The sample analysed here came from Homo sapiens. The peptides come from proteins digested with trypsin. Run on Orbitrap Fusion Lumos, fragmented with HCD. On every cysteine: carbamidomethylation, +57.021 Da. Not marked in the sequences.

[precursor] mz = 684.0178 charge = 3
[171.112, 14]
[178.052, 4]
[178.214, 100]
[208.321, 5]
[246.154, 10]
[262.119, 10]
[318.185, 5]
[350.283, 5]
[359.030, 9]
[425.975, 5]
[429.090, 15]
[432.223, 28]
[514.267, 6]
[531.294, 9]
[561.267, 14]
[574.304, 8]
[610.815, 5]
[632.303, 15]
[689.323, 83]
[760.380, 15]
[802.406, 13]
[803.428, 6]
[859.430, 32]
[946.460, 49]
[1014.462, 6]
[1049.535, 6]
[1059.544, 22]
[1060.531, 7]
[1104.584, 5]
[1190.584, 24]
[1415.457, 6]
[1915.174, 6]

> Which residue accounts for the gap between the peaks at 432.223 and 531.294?
Subtraction gives 99.071, which matches the residue mass of valine (V) (99.068).

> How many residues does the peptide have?
19 amino acid residues.

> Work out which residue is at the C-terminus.
R = arginine.

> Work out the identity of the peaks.
246.154 -> y2 +AR, 561.267 -> y5 +EGE, 632.303 -> y6 +A, 689.323 -> y7 +G, 802.406 -> y8 +I, 859.430 -> y9 +G, 946.460 -> y10 +S, 1059.544 -> y11 +L, 1190.584 -> y12 +M, 760.380 -> y14++ +SK[GG], 171.112 -> b2 +VA, 318.185 -> b3 +F, 432.223 -> b4 +N, 531.294 -> b5 +V, 1104.584 -> b9, 514.267 -> b5-NH3, 262.119 -> internal FN, 574.304 -> internal SK[GG]ML

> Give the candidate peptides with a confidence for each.
VAFNVSK[GG]MLSGIGAEGEAR
Confidence: 99%

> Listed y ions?
y2, y5, y6, y7, y8, y9, y10, y11, y12 and y14.

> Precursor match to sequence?
Calculated m/z: 684.0177; error: +0.1 ppm.

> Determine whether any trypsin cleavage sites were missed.
Missed cleavages: none.